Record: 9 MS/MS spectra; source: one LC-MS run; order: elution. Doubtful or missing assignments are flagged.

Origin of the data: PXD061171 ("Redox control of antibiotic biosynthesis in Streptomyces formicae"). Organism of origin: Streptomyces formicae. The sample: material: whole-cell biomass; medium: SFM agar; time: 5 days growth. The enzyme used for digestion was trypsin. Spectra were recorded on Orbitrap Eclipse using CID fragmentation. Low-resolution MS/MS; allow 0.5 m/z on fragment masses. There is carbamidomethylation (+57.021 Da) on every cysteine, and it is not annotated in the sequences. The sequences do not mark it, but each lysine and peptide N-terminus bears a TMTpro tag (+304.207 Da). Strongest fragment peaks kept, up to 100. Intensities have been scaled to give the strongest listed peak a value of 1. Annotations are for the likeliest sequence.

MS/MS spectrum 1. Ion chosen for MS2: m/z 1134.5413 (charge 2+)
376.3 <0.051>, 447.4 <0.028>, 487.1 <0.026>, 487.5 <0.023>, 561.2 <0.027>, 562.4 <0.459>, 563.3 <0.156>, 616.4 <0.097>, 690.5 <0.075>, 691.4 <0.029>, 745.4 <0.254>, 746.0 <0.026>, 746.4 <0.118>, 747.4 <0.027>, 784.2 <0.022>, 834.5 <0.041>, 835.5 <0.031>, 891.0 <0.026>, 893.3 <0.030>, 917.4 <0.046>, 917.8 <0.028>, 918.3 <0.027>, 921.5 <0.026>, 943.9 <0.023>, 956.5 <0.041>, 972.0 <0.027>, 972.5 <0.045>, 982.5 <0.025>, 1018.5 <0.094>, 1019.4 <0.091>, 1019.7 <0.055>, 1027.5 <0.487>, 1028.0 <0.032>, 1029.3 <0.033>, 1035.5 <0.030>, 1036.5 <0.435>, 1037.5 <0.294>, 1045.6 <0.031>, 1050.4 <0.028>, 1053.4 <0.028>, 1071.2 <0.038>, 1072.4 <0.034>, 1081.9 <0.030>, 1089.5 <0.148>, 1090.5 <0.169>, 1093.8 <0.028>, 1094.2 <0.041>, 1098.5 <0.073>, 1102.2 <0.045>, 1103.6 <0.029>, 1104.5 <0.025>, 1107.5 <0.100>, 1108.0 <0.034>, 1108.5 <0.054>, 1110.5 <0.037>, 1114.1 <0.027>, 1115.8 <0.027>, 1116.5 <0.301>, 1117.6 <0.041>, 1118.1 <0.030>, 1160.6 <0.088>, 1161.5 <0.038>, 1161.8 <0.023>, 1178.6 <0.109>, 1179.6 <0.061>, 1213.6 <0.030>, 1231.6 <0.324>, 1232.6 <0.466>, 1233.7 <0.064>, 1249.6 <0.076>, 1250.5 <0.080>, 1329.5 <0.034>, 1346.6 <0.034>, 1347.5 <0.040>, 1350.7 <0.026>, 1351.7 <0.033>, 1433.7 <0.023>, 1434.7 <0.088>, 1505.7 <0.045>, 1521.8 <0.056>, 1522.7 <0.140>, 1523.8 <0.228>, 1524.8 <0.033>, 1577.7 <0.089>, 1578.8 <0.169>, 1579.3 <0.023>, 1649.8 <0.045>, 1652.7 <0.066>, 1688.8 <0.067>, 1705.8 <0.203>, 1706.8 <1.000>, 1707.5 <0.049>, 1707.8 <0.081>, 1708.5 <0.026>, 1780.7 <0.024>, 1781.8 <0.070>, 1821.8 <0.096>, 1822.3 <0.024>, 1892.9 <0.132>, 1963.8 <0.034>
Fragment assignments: [(376.3, "b1+"), (447.4, "b2+"), (562.4, "b3+"), (563.3, "b3+ isotope"), (616.4, "y6+"), (690.5, "b5+"), (691.4, "b5+ isotope"), (745.4, "y7+"), (834.5, "b7+"), (917.4, "y9+"), (921.5, "b8+"), (1018.5, "y10+ or b9-H2O+"), (1036.5, "b9+"), (1037.5, "b9+ isotope"), (1089.5, "y11+ or b10-H2O+"), (1090.5, "b10-NH3+"), (1107.5, "b10+"), (1160.6, "y12+"), (1161.5, "y12+ isotope"), (1178.6, "b11+"), (1179.6, "b11+ isotope"), (1213.6, "y13-H2O+"), (1231.6, "y13+"), (1249.6, "b12+"), (1346.6, "y14+"), (1350.7, "b13+"), (1433.7, "y15+"), (1522.7, "b15+"), (1577.7, "y17+"), (1688.8, "y19-NH3+"), (1705.8, "y19+"), (1780.7, "b17+")]
Peptide: AADGAGSSDAAATGDEEGAALR isolated at M+1 - 99%
Molecular formula: C84[13C]7H148N26[15N]2O39

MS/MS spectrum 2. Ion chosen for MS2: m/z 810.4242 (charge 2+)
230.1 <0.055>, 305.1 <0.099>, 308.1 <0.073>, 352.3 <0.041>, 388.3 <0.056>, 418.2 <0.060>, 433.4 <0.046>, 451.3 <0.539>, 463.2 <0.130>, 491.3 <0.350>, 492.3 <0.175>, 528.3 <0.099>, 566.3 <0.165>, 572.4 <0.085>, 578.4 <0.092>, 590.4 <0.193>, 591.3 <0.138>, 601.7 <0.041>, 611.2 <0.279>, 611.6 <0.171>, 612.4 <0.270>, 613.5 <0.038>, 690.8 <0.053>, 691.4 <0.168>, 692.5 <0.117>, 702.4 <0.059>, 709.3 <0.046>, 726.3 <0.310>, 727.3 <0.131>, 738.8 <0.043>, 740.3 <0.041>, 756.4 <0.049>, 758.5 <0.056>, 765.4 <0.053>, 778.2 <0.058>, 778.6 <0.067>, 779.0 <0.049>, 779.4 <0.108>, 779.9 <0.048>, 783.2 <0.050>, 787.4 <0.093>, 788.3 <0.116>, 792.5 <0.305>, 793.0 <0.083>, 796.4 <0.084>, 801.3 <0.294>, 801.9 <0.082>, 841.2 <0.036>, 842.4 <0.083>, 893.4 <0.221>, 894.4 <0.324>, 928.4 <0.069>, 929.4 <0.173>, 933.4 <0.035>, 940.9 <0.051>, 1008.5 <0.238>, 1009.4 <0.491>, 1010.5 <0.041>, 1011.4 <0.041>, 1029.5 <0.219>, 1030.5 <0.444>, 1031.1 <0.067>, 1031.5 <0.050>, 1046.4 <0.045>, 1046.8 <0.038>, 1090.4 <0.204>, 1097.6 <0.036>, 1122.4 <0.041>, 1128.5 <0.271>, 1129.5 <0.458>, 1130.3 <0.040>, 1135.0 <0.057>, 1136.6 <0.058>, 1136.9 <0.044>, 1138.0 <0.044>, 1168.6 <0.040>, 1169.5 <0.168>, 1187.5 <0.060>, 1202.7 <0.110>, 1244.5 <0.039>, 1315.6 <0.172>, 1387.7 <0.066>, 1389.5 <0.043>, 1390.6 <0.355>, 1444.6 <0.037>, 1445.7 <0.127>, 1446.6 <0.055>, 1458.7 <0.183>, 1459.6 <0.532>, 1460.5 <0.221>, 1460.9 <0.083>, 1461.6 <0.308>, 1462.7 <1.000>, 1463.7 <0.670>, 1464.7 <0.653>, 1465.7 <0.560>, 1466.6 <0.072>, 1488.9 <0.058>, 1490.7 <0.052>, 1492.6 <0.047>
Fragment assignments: [(433.4, "y1-H2O+"), (451.3, "y1+"), (463.2, "a1+"), (491.3, "b1+"), (572.4, "b2-H2O+"), (590.4, "b2+"), (611.2, "y2+"), (691.4, "b3+"), (709.3, "y3-NH3+"), (726.3, "y3+"), (727.3, "y3+ isotope"), (801.9, "prec-NH3++"), (893.4, "b5+"), (928.4, "y5+"), (1008.5, "b6+"), (1011.4, "y6-H2O+"), (1029.5, "y6+"), (1128.5, "y7+"), (1168.6, "b7+")]
Peptide: WVTSDDCK isolated at M+1 - 99%
Molecular formula: C58[13C]14H113N13[15N]4O22S

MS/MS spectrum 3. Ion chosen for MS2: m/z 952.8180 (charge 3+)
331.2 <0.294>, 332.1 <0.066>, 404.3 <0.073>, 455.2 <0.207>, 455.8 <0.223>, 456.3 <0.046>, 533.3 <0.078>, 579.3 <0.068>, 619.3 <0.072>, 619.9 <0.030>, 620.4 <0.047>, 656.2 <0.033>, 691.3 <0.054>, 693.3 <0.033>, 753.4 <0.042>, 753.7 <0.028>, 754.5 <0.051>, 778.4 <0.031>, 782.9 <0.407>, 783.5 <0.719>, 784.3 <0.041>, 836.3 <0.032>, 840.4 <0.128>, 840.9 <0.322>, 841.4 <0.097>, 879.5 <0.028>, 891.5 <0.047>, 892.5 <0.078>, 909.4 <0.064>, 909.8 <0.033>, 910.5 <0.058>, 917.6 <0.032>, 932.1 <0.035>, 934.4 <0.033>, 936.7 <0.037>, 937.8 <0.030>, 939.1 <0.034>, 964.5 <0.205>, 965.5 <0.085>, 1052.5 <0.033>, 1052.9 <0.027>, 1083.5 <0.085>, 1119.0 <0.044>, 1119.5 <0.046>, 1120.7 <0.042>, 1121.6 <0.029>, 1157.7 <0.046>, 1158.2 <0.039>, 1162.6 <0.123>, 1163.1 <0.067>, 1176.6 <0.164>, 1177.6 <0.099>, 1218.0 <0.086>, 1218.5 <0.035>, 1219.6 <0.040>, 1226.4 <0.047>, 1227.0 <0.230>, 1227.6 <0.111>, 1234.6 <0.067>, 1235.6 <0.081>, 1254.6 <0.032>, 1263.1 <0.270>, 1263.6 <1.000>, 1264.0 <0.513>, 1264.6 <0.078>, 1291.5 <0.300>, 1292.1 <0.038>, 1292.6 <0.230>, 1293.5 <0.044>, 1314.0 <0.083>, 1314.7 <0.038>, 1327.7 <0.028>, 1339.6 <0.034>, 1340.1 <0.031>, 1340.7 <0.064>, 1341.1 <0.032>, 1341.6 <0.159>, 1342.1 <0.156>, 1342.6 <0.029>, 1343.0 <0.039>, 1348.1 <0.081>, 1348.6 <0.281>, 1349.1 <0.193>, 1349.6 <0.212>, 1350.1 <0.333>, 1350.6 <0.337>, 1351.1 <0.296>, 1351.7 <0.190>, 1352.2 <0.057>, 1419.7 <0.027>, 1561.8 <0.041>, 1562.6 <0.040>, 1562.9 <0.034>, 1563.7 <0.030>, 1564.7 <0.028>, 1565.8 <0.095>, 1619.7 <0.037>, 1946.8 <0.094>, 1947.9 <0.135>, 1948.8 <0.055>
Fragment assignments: [(331.2, "y3+"), (404.3, "b1+"), (455.2, "y8++"), (533.3, "b2+"), (656.2, "y6+"), (691.3, "b4+"), (753.4, "y7+"), (754.5, "y14++"), (778.4, "b5+"), (782.9, "y15++"), (840.9, "y16++"), (891.5, "y8-H2O+"), (892.5, "y8-NH3+"), (909.4, "y8+"), (964.5, "b7+"), (965.5, "b7+ isotope"), (1083.5, "y21++"), (1119.5, "y10-H2O+"), (1176.6, "b9+"), (1177.6, "b9+ isotope"), (1218.0, "y24-NH3++ or y24-H2O++"), (1227.0, "y24++"), (1263.6, "b22++"), (1291.5, "b10+"), (1341.6, "b24++"), (1348.6, "b11+"), (1619.7, "b14+"), (1946.8, "b17+"), (1947.9, "b17+ isotope")]
Peptide: VESASGEPDDGAAEVLDRPLPDGVR isolated at M+1 - 99%
Molecular formula: C114[13C]7H196N32[15N]2O45

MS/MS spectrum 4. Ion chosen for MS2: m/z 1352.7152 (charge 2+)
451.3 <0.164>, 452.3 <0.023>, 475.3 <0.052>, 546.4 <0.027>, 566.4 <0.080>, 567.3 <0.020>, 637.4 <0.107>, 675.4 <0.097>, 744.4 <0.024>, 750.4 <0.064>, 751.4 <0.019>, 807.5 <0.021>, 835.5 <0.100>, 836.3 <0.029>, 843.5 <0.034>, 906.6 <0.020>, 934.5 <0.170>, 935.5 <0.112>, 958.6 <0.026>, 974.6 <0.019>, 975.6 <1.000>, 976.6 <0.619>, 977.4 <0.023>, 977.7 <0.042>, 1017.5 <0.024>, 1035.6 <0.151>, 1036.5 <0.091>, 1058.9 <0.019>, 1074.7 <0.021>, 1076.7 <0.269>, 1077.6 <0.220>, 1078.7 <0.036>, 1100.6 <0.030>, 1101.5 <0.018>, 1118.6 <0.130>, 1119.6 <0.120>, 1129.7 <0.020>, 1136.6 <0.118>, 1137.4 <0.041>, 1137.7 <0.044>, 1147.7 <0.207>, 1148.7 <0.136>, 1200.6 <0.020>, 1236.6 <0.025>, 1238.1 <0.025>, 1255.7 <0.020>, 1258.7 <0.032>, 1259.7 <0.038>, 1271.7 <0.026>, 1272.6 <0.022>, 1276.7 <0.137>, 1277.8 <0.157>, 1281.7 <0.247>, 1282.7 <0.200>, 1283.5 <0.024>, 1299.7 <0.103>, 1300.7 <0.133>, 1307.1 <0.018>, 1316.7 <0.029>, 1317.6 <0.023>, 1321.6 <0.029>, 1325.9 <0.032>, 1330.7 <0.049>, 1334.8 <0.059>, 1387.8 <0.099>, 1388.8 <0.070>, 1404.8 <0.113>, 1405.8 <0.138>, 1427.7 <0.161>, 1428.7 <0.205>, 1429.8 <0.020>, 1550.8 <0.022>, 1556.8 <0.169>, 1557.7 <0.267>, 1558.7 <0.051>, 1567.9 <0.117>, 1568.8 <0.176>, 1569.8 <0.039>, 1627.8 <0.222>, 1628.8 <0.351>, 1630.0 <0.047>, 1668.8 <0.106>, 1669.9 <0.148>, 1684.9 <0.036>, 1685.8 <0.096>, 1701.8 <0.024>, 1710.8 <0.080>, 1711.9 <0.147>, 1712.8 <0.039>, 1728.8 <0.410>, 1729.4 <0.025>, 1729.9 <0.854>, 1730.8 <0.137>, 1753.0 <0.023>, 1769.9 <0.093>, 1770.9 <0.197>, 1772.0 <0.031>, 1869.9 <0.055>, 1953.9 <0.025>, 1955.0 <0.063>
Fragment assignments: [(451.3, "y1+"), (452.3, "y1+ isotope"), (475.3, "b2+"), (546.4, "b3+"), (566.4, "y2+"), (567.3, "y2+ isotope"), (637.4, "y3+"), (675.4, "b4+"), (750.4, "y4+"), (751.4, "y4+ isotope"), (807.5, "a5+"), (835.5, "b5+"), (836.3, "b5+ isotope"), (934.5, "b6+"), (935.5, "b6+ isotope"), (958.6, "y6-NH3+"), (975.6, "y6+"), (976.6, "y6+ isotope"), (1017.5, "b7-H2O+"), (1035.6, "b7+"), (1036.5, "b7+ isotope"), (1076.7, "y7+"), (1077.6, "y7+ isotope"), (1118.6, "b8-H2O+"), (1129.7, "y8-H2O+"), (1136.6, "b8+"), (1137.4, "b8+ isotope"), (1147.7, "y8+"), (1148.7, "y8+ isotope"), (1258.7, "y9-H2O+"), (1259.7, "y9-NH3+"), (1271.7, "a9+"), (1276.7, "y9+"), (1281.7, "b9-H2O+"), (1282.7, "b9-H2O+ isotope"), (1299.7, "b9+"), (1387.8, "y10-NH3+"), (1388.8, "y10-NH3+ isotope"), (1404.8, "y10+"), (1427.7, "b10+"), (1550.8, "y11-NH3+"), (1556.8, "b11+"), (1567.9, "y11+"), (1627.8, "b12+"), (1668.8, "y12+"), (1710.8, "b13-H2O+"), (1711.9, "b13-NH3+"), (1712.8, "b13-NH3+ isotope"), (1728.8, "b13+"), (1753.0, "y13-NH3+"), (1769.9, "y13+"), (1953.9, "b15+")]
Peptide: AVAECVTTYQEATPQLADK isolated at M+1 - 99%
Molecular formula: C105[13C]14H193N25[15N]4O39S

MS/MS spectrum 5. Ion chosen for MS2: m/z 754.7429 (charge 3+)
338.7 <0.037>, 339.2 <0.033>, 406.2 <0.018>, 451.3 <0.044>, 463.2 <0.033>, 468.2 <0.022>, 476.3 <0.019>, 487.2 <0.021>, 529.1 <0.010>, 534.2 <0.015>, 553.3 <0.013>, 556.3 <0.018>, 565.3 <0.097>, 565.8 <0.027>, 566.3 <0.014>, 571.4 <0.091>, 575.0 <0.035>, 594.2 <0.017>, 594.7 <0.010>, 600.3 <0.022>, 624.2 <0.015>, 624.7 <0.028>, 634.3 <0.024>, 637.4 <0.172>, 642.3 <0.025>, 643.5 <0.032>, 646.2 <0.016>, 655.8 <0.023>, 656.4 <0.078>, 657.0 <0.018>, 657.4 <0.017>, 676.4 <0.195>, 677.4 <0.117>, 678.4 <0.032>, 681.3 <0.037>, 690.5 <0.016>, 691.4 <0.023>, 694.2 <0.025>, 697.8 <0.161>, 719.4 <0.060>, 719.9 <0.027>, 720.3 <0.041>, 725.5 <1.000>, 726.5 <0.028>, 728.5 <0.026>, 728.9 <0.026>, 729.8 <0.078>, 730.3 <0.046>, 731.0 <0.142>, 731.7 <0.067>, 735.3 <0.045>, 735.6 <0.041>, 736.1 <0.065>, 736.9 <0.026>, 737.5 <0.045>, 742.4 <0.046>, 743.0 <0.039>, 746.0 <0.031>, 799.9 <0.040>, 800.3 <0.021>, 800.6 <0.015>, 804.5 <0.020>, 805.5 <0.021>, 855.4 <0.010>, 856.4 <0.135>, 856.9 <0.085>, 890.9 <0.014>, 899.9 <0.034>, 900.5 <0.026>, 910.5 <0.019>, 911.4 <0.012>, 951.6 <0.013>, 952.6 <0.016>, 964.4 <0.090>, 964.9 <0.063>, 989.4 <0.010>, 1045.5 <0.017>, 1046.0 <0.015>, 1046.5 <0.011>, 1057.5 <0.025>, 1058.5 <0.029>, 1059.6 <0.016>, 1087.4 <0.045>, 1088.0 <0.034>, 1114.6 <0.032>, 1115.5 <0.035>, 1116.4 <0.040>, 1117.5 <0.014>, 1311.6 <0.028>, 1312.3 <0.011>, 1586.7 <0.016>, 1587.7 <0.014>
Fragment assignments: [(451.3, "y1+"), (468.2, "b1+"), (565.3, "b2+"), (655.8, "b9++"), (676.4, "y3+ or y9++"), (694.2, "b3+"), (1057.5, "b6+"), (1114.6, "b7+")]
Peptide: YPESEFGPVFQPQK isolated at M+1 - 90%
Molecular formula: C94[13C]14H159N19[15N]4O29

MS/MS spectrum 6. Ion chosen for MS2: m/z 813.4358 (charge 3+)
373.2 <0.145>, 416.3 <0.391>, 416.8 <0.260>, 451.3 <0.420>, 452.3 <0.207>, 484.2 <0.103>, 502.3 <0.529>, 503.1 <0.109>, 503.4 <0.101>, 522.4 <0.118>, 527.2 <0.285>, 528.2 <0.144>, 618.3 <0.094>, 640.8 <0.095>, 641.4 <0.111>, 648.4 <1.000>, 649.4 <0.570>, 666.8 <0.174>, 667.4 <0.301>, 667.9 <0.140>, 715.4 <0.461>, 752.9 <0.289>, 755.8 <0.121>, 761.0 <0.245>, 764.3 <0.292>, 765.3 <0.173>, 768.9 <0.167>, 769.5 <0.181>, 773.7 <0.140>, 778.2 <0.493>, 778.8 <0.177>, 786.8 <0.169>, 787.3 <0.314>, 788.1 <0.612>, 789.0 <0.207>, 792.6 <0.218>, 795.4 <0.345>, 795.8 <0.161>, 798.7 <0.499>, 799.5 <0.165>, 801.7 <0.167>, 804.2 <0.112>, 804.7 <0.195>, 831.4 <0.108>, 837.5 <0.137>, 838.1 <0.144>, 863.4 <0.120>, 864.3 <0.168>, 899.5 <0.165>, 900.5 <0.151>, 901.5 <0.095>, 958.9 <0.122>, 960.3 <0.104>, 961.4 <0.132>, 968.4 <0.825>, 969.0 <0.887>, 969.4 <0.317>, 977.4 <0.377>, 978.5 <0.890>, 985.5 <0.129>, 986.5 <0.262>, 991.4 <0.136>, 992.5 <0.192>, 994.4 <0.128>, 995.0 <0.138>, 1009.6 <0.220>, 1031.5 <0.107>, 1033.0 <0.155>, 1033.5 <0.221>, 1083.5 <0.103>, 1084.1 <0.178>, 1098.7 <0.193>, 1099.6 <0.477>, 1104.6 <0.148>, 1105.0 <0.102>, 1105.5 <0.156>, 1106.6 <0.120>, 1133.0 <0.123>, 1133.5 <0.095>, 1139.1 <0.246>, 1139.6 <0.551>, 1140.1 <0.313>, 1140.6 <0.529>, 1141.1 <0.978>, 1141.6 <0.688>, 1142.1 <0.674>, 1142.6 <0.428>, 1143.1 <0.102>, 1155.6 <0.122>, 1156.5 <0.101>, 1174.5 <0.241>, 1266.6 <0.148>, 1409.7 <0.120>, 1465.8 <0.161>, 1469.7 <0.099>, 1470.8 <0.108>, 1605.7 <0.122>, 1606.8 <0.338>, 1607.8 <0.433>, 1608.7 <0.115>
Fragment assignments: [(373.2, "y3+"), (416.3, "b5++"), (502.3, "y4+"), (503.1, "y4+ isotope"), (667.4, "b10++"), (764.3, "y6+"), (765.3, "y6+ isotope"), (787.3, "b12++"), (831.4, "b5+"), (837.5, "b13++"), (863.4, "y7+"), (968.4, "b15++"), (985.5, "b7+"), (991.4, "y8+"), (1033.0, "b16++"), (1083.5, "b17++"), (1104.6, "y9+"), (1605.7, "y14+")]
Peptide: AALRDPGAFEIQVFDETPR isolated at M+2 - 70% / AALRDPGAFEIQ[Deamidated]VFDETPR isolated at M+1 - 30%
The 1 Da shift has two readings: isotope or deamidation.

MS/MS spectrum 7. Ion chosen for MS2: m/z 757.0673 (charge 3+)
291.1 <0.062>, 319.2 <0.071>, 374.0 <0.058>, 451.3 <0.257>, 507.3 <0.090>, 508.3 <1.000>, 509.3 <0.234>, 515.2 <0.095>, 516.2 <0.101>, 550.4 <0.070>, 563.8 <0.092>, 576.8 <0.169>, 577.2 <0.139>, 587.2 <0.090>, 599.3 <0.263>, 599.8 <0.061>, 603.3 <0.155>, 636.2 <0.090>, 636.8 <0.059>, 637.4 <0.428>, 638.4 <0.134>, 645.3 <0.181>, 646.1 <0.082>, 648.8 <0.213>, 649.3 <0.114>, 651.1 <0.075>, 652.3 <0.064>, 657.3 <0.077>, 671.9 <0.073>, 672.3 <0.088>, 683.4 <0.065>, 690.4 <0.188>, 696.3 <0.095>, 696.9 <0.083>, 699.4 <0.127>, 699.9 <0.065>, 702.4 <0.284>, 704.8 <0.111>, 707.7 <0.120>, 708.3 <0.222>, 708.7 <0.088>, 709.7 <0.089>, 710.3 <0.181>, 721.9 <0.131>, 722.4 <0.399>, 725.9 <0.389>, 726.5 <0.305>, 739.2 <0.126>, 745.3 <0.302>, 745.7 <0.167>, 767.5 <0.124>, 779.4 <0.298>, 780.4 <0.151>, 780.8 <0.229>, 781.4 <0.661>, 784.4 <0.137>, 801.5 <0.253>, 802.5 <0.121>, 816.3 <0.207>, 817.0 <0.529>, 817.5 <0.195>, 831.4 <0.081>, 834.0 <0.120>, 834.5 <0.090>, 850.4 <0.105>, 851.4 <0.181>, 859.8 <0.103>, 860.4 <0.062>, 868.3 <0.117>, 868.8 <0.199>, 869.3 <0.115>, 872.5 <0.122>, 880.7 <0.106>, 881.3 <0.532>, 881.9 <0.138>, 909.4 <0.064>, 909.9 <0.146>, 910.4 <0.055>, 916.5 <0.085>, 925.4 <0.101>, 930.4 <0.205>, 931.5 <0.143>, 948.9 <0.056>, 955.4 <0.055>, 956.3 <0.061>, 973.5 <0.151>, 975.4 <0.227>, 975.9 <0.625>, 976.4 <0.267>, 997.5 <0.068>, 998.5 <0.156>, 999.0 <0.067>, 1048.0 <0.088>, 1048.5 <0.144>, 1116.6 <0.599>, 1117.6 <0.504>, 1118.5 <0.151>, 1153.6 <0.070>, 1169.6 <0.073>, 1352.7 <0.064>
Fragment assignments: [(319.2, "y3++"), (451.3, "y1+"), (508.3, "y2+"), (509.3, "y2+ isotope"), (515.2, "b2-H2O+"), (576.8, "y8++"), (637.4, "y3+"), (638.4, "y3+ isotope"), (672.3, "b8++"), (690.4, "y4-H2O+"), (708.3, "y4+"), (745.3, "b9++"), (767.5, "b4+"), (779.4, "y5+"), (780.4, "y5+ isotope"), (780.8, "b10++"), (816.3, "b11++"), (881.3, "b12++"), (930.4, "b5+"), (931.5, "b5+ isotope"), (1116.6, "b6+"), (1117.6, "b6+ isotope")]
Peptide: EVAYYWPEFAAEGK isolated at M+1 - 99%
Molecular formula: C96[13C]14H156N18[15N]4O29

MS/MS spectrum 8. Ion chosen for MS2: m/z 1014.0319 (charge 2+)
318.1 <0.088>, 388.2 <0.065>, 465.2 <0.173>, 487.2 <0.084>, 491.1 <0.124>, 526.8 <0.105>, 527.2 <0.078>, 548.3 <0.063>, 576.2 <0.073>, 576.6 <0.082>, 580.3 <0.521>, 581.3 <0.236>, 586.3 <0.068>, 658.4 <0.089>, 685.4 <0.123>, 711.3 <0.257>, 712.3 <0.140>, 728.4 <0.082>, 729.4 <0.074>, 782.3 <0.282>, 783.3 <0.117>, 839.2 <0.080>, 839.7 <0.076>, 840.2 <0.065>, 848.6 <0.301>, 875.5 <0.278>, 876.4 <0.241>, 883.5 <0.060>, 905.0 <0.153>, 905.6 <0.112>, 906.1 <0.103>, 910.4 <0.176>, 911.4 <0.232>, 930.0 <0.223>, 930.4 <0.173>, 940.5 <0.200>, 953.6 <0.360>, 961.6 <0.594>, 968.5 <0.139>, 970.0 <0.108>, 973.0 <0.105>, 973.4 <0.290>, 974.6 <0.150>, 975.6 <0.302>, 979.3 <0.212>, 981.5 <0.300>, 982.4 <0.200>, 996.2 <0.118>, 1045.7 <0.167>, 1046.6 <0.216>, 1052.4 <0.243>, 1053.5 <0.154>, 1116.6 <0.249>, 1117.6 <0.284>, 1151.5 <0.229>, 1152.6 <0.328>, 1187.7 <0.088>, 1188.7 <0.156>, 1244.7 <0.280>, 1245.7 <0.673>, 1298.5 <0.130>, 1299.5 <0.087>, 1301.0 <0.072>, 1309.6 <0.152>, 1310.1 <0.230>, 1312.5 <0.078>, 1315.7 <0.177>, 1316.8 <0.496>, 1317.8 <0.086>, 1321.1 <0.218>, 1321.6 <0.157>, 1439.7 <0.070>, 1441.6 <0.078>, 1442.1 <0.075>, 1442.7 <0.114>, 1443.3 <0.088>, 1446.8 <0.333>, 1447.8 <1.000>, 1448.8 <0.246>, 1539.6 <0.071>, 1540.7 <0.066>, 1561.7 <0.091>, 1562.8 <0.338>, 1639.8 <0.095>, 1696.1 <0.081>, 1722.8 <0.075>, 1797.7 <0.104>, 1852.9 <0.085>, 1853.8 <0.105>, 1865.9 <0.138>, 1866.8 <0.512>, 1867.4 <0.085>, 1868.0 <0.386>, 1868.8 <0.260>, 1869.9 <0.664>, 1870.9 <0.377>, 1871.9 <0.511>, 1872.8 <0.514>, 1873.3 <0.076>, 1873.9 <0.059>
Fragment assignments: [(388.2, "y4+"), (465.2, "b1+"), (487.2, "y5+"), (580.3, "b2+"), (581.3, "b2+ isotope"), (586.3, "y6+"), (658.4, "y15++"), (711.3, "b3+"), (712.3, "b3+ isotope"), (728.4, "y8+"), (782.3, "b4+"), (783.3, "b4+ isotope"), (875.5, "y9+"), (910.4, "b6+"), (974.6, "y10+"), (981.5, "b7+"), (982.4, "b7+ isotope"), (1045.7, "y11+"), (1052.4, "b8+"), (1053.5, "b8+ isotope"), (1116.6, "y12+"), (1151.5, "b9+"), (1187.7, "y13+"), (1244.7, "y14+"), (1298.5, "b10+"), (1299.5, "b10+ isotope"), (1315.7, "y15+"), (1446.8, "y16+"), (1539.6, "b13+"), (1540.7, "b13+ isotope"), (1561.7, "y17+")]
Peptide: CDMAGAAAVFAAVVAAAR isolated at M+1 - 99%
Molecular formula: C81[13C]7H145N23[15N]2O25S2

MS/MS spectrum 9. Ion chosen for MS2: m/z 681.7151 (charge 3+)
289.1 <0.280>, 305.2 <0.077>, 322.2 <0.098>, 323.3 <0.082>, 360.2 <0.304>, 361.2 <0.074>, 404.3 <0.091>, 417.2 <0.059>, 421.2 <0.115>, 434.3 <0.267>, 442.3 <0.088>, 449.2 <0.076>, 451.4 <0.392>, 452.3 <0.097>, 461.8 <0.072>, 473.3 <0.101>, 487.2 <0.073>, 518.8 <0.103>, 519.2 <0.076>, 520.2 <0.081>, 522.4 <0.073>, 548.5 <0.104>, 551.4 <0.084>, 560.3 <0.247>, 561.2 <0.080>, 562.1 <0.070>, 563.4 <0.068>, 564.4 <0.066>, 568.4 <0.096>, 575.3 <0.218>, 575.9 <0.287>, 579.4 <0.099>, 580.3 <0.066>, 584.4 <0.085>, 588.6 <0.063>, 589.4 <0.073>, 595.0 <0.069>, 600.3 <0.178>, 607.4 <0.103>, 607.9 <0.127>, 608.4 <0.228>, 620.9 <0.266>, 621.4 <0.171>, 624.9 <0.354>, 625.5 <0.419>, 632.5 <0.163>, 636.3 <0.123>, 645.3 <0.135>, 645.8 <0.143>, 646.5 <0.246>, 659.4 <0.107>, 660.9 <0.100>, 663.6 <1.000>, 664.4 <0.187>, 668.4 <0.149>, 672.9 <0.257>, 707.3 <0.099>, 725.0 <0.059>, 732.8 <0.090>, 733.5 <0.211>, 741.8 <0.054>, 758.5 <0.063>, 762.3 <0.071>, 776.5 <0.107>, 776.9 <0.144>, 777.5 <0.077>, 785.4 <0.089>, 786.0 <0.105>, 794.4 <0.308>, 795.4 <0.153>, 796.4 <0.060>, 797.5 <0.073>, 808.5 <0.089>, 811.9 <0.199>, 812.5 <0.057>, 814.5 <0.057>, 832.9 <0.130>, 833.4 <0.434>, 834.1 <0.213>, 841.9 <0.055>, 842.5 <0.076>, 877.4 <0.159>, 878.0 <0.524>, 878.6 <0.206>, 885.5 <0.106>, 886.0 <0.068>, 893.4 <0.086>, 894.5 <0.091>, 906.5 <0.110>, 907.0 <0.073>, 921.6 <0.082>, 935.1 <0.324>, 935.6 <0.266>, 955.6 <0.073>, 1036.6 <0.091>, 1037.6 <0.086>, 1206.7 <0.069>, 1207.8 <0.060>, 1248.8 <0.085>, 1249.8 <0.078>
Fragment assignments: [(289.1, "y3+"), (360.2, "y4+"), (361.2, "y4+ isotope"), (404.3, "b1+"), (473.3, "y5+"), (560.3, "y6+"), (575.3, "b8++"), (624.9, "b9++"), (645.3, "b4+"), (668.4, "b10++"), (707.3, "y7+"), (785.4, "b12++"), (794.4, "y8+"), (795.4, "y8+ isotope"), (808.5, "b5+"), (841.9, "b13++"), (877.4, "b14++"), (893.4, "y9+"), (921.6, "b6+"), (1036.6, "b7+"), (1248.8, "b9+"), (1249.8, "b9+ isotope")]
Peptide: VIGAYLDLVSM[Oxidation]SLAGGR isolated at M+1 - 90%
Molecular formula: C84[13C]7H153N21[15N]2O27S